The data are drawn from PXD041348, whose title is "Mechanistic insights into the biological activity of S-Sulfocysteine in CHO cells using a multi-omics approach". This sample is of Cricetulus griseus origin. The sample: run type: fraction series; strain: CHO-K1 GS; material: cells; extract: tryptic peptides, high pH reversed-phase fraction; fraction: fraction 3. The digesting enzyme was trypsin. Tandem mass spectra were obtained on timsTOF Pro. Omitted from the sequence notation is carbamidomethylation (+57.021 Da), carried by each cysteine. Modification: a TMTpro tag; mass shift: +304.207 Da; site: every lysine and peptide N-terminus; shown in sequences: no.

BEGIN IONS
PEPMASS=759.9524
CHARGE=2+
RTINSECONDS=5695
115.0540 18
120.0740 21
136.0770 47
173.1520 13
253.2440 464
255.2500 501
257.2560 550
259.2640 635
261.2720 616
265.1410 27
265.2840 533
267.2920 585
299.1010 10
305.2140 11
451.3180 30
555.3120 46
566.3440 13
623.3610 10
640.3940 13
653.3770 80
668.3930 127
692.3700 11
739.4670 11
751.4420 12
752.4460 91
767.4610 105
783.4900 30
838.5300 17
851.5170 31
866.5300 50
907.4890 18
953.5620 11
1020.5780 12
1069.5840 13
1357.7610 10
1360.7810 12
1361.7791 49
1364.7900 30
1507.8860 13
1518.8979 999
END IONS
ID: SYLVVSDK
Confidence in the match: highly likely, 90%
Modifications: only the fixed ones
Formula: C57[13C]14H117N11[15N]4O20
Error: -3.2 ppm
Cleavages seen: 6 of 7
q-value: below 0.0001
Residues the ladder does not order: S1-Y2
Identified fragments: 136.08 -> immonium Y; 305.21 -> intact tag; 451.32 -> y1; 555.31 -> b2; 566.34 -> y2; 640.39 -> a3; 653.38 -> y3; 668.39 -> b3; 739.47 -> a4; 751.44 -> prec-NH3++; 752.45 -> y4; 767.46 -> b4; 838.53 -> a5; 851.52 -> y5; 866.53 -> b5; 953.56 -> b6; 1518.90 -> prec